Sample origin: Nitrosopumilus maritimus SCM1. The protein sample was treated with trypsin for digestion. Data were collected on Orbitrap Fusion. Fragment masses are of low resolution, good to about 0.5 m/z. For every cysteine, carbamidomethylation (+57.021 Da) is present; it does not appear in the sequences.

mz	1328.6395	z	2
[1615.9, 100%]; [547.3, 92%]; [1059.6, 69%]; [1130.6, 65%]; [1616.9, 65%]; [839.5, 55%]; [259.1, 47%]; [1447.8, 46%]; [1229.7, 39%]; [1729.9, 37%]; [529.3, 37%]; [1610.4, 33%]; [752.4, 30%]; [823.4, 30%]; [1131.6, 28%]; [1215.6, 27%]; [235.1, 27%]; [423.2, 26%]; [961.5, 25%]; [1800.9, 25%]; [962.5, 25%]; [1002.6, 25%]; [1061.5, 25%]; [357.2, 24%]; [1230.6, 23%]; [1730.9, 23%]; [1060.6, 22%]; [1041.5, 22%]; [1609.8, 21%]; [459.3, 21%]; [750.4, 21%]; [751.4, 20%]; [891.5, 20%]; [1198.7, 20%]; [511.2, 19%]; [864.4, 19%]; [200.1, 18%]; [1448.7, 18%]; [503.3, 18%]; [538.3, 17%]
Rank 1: SYVGGGTFSANPASMVAGYSTLDYLK [highly likely, 90%]
Mods: none
Elemental formula: C119H178N28O39S
Error: +4.4 ppm
Explained intensity: 57%
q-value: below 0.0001
From protein: Aminotransferase class-III (Nmar_1017, A9A3I1)
Species: Nitrosopumilus maritimus
Stretches of unproven order: S1-A10, P12-A13, S14-M15, T21-L22, Y24-K26
What each peak is:
[1615.9, 100%] (y15); [547.3, 92%] (?); [1059.6, 69%] (y9); [1130.6, 65%] (y10); [1616.9, 65%] (y15 iso1); [839.5, 55%] (y7); [259.1, 47%] (?); [1447.8, 46%] (y13); [1229.7, 39%] (y11); [1729.9, 37%] (y16); [529.3, 37%] (?); [1610.4, 33%] (?); [752.4, 30%] (y6); [823.4, 30%] (?); [1131.6, 28%] (y10 iso1); [1215.6, 27%] (?); [235.1, 27%] (?); [423.2, 26%] (y3); [961.5, 25%] (?); [1800.9, 25%] (y17 or b19-NH3); [962.5, 25%] (?); [1002.6, 25%] (y8); [1061.5, 25%] (?); [357.2, 24%] (?); [1230.6, 23%] (y11 iso1); [1730.9, 23%] (y16 iso1); [1060.6, 22%] (y9 iso1); [1041.5, 22%] (b11); [1609.8, 21%] (?); [459.3, 21%] (?); [750.4, 21%] (?); [751.4, 20%] (?); [891.5, 20%] (?); [1198.7, 20%] (?); [511.2, 19%] (?); [864.4, 19%] (?); [200.1, 18%] (?); [1448.7, 18%] (y13 iso1); [503.3, 18%] (b6-H2O); [538.3, 17%] (y4)